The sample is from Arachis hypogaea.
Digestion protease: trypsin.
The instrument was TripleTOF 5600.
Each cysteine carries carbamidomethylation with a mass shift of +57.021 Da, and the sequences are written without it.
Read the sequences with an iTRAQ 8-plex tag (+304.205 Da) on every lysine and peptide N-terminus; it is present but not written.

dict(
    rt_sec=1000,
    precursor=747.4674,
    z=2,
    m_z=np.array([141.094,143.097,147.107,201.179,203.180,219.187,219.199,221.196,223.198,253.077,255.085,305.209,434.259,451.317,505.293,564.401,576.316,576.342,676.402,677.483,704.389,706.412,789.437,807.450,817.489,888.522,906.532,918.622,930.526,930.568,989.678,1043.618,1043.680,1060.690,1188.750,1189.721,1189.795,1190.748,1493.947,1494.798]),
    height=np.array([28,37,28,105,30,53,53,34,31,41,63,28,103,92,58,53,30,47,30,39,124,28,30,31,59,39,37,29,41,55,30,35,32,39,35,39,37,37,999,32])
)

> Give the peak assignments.
y1 +K	451.32
y2 +I	564.40
y3 +I	677.48
y5 +QI	918.62
y6 +A	989.68
y7 +A	1060.69
b1 +E	434.26
b2 +A	505.29
b4 +AQ	704.39
b6 +II	930.57
y7-NH3	1043.68
parent	1493.95

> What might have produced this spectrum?
EAAQIIIK
Confidence: 0.99